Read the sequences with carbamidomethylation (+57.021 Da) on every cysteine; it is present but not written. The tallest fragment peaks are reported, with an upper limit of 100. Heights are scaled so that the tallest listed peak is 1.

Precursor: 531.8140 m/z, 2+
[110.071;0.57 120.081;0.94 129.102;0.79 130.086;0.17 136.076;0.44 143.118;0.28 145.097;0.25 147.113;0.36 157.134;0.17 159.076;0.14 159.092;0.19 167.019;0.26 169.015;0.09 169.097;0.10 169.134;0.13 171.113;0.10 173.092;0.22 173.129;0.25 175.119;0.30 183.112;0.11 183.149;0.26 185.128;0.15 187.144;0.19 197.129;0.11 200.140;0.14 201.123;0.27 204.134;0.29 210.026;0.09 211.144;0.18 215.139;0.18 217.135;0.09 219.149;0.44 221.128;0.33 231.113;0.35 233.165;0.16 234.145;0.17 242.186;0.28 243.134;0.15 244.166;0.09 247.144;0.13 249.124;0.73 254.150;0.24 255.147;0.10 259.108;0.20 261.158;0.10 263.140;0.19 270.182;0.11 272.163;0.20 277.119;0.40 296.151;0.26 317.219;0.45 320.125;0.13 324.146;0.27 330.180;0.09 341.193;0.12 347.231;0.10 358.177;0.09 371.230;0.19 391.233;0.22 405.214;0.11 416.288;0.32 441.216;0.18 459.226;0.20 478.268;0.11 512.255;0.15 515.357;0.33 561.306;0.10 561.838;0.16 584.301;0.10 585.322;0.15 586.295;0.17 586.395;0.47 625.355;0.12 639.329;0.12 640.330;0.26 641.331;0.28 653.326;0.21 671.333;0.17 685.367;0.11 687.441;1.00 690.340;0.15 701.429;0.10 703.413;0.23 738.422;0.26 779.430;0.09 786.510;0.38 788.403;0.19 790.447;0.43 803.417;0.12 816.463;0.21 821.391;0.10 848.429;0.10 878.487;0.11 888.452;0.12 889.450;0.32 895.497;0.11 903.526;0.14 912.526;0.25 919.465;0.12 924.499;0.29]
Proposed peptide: EFVTAVVLGK (prob. 99%)
Modifications: none | Monoisotopic mass: 1061.6121 Da | Error: +1.3 ppm | Matched intensity: 34% | Bonds covered: 8 of 9 | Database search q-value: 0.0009 | Protein's organism: Homo sapiens | Stretches of unproven order: E1-F2
Annotation: {"imm. F": 120.081, "y1-H2O": 129.102, "y1-NH3": 130.086, "y1": 147.113, "y2": 204.134, "a2": 249.124, "int. VTA-H2O": 254.150, "b2-H2O": 259.108, "int. AVV": 270.182, "int. VTA": 272.163, "b2": 277.119, "y3": 317.219, "b3-H2O": 358.177, "int. VTAV": 371.230, "y4": 416.288, "b4-H2O": 459.226, "y5": 515.357, "y6": 586.395, "y7": 687.441, "y8": 786.510}

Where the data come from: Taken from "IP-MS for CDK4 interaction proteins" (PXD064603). organism=Homo sapiens. Conditions of this sample: strain: HEK-293T; material: cells; genotype: Flag empty vector; treatment: anti-Flag immunoprecipitation; time: 48 h after transfection; extract: Flag M2-agarose pull-down, SDS-PAGE. The proteins were cleaved with trypsin. Fragment spectra were generated by HCD and measured on Orbitrap Fusion Lumos.